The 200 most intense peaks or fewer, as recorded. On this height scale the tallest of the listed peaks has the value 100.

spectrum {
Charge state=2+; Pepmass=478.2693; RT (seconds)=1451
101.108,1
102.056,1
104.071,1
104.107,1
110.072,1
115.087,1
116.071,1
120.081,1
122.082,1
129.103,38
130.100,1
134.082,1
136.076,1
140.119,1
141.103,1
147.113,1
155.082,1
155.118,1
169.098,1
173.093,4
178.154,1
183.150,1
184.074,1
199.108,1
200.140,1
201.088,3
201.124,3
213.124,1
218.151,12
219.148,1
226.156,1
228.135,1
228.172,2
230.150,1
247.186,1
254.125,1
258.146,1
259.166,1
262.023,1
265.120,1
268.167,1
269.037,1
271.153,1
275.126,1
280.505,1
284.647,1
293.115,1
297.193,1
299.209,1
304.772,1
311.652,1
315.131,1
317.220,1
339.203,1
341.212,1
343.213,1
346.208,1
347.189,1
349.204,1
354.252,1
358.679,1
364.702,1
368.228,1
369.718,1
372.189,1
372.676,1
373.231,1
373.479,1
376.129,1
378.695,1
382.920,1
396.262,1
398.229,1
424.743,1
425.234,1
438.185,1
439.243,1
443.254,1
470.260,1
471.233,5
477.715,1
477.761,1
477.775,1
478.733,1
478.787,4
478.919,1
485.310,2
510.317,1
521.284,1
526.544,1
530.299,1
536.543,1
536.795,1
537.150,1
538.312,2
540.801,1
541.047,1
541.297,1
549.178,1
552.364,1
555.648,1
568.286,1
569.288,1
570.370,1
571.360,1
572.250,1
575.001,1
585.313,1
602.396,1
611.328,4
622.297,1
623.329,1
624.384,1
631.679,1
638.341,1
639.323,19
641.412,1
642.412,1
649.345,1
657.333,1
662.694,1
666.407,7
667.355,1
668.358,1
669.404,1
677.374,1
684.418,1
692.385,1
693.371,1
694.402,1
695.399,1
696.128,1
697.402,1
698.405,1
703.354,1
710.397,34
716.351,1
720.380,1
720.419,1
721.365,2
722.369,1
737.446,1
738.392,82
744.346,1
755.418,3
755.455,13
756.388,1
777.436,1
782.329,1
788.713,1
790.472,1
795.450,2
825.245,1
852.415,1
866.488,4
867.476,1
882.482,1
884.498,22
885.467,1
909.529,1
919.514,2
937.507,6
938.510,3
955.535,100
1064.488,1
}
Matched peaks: 218.151 = y2 | 317.220 = y3 | 485.310 = y5 | 641.412 = y6 | 755.455 = y7 | 884.498 = y8 | 201.088 = b2 | 315.131 = b3 | 471.233 = b4 | 568.286 = b5 | 284.647 = b5++ | 639.323 = b6 | 738.392 = b7 | 866.488 = b8 | 200.140 = y2-H2O | 201.124 = y2-NH3 | 299.209 = y3-H2O | 624.384 = y6-NH3 | 369.718 = y7-NH3++ | 867.476 = y8-NH3 | 622.297 = b6-NH3 | 311.652 = b6-NH3++ | 720.380 = b7-H2O | 721.365 = b7-NH3 | 424.743 = b8-H2O++ | 425.234 = b8-NH3++ | 173.093 = a2 | 611.328 = a6 | 710.397 = a7 | 955.535 = precursor | 141.103 = int(PA-CO) | 169.098 = int(PA) | 228.172 = int(VK) | 268.167 = int(PAV) | 271.153 = int(NR) | 396.262 = int(PAVK) | 439.243 = int(NRPA) | 101.108 = immonium K | 102.056 = immonium E | 569.288 = b5 isotope | 642.412 = y6 isotope | 722.369 = b7-NH3 isotope
Plausible peptides:
1. AENRPAVKA | 0.99
Formula: C40H70N14O13; Calculated mass: 954.5247 Da; Precursor mass error: -0.7 ppm; Intensity explained: 75%; Protein: V-type proton ATPase 116 kDa subunit a 3 (TCIRG1, Q13488); Location: 423-431; Species: Homo sapiens; Stretches of unproven order: none

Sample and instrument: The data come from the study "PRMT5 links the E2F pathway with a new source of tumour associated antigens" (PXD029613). The sample is from Homo sapiens. HLA class I complexes immunoprecipitated with W6/32 antibody, eluted with acetic acid, peptides separated on ProSwift RP-1S into two pooled fractions (even/odd), label-free, Orbitrap Fusion Lumos. Sample details: strain: HCT116; material: colon cancer cells. The peptides went into the measurement without being digested by a protease. For these measurements the instrument was Orbitrap Fusion Lumos.